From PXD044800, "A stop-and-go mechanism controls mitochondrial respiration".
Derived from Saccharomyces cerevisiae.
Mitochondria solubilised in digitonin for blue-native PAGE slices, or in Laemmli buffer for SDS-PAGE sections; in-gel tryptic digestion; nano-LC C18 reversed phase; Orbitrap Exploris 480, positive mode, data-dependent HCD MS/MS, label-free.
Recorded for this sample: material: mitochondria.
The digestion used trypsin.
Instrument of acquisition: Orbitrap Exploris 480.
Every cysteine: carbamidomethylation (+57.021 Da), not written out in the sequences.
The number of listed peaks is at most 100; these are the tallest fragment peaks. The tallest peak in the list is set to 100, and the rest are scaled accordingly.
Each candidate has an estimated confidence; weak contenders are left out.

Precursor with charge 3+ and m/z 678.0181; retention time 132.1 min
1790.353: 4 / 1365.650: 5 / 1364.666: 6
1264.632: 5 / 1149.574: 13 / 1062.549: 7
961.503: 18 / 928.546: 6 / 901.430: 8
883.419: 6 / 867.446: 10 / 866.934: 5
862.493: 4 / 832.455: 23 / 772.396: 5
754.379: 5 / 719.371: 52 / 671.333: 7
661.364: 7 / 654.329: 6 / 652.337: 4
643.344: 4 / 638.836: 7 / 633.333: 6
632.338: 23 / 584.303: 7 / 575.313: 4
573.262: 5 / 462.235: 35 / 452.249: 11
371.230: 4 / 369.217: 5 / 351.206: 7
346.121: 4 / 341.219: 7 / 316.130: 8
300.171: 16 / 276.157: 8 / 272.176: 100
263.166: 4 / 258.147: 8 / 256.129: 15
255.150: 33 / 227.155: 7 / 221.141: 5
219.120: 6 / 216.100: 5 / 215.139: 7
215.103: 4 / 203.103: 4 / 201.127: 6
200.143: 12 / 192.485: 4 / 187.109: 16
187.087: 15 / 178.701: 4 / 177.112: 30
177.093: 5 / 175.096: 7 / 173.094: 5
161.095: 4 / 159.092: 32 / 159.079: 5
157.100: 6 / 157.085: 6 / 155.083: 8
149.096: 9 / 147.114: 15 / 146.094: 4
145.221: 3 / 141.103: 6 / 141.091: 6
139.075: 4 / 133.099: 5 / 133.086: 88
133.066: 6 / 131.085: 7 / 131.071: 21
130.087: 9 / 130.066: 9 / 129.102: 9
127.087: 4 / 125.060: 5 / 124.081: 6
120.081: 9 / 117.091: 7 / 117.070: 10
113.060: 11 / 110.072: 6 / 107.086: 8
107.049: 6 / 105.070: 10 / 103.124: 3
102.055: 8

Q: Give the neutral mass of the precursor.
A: With 1.00728 as the proton mass, (m/z − 1.00728) × 3 = 2031.032 Da.

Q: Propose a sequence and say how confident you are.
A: WIPGTLTNSTEISGIWEK
Certainty: high

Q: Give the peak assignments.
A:
102.055	Imm-E
129.102	y1-H2O
130.066	y2-NH3^2
130.087	y1-NH3
147.114	y1
159.092	Imm-W
256.129	int. PGT
258.147	y2-H2O
272.176	a2
276.157	y2
300.171	b2
371.230	int. ISGI
462.235	y3
575.313	y4
584.303	int. PGTLTN
632.338	y5
719.371	y6
832.455	y7
866.934	y16^2
961.503	y8
1062.549	y9
1149.574	y10
1364.666	y12

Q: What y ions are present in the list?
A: y1, y2, y3, y4, y5, y6, y7, y8, y9, y10, y12 and y16.

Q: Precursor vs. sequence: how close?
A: Compared with the calculated m/z (678.0177), the error amounts to +0.6 ppm.

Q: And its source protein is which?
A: Small ribosomal subunit protein uS2m (MRP4, P32902), residues 275 to 292.

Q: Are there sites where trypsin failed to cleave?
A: Missed sites: 0.